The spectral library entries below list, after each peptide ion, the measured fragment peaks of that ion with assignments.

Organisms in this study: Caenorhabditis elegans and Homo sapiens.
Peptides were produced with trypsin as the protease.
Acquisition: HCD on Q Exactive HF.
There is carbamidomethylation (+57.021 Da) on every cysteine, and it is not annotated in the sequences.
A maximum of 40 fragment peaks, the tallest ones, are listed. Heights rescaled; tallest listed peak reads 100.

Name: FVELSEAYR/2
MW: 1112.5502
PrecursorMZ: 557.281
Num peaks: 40
84.044 13 immonium E-H2O
84.080 25
86.096 88 immonium L/I
101.071 8
102.055 14 immonium E
104.053 21
110.071 18
120.080 100 immonium F
129.102 46
130.068 9
130.086 8
136.075 30 immonium Y
147.112 19
169.097 10
173.128 6 internal LS-CO
175.090 14
175.118 25 y1
185.165 11
197.128 7
201.123 9 internal LS
203.084 9
213.159 6
215.081 6
215.138 6
219.149 76 a2
229.117 6 internal VE
235.118 6
240.134 7
244.165 12
247.144 21 b2
288.202 8
303.640 8
348.204 6
376.188 7 b3
409.217 9 y3
625.289 20 y5
627.382 6
738.381 16 y6
780.426 6
867.419 33 y7
Reliability: 99%

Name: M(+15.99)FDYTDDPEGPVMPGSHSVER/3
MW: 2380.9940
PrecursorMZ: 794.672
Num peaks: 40
169.133 16 internal PV-CO
175.118 10 y1
185.164 9
186.088 4
197.127 9 internal PV
199.108 7 internal PE-CO
203.117 11
226.154 6
227.102 11 internal PE
231.112 8 b2-CH4SO
251.102 5
254.149 6 internal GPV
267.116 29 a2
284.123 8 internal PEG
295.110 18 b2
303.624 5
303.668 8
304.161 4 y2
346.137 7 b3-CH4SO
392.127 6 b3-H2O
410.136 22 b3
452.252 5
480.245 6 internal PEGPV
490.262 4 y4
535.282 5
627.319 6 y5
739.852 9 y14^2+
771.371 7 y7
850.404 4
854.436 6
868.236 4
868.426 100 y8
904.301 8 b7
999.464 23 y9
1098.528 4 y10
1123.440 4
1141.523 5
1187.418 7 b10
1195.583 13 y11
1252.600 14 y12
Reliability: 99%

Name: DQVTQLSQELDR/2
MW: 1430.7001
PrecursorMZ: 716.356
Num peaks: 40
101.071 5 immonium Q
102.055 3 immonium E
110.071 5
120.081 3
129.102 7
131.081 4
133.060 29
136.075 23
147.113 5
173.128 4 internal VT-CO
175.118 28 y1
201.123 9 internal VT
215.139 4
216.097 7 a2
226.081 9 b2-H2O
227.066 16 b2-NH3
230.112 7 internal TQ
244.092 100 b2
249.159 6
265.118 9
290.145 4 y2
293.113 6
311.170 4 internal QVT-H2O
329.183 3 internal QVT
342.202 4
343.160 14 b3
369.224 5
403.229 5 y3
426.195 6 b4-H2O
444.206 6 b4
532.271 5 y4
619.305 10
660.325 7 y5
747.360 29 y6
763.410 7
860.443 22 y7
971.481 5 y8-NH3
988.504 15 y8
1089.551 38 y9
1188.617 12 y10
Reliability: 99%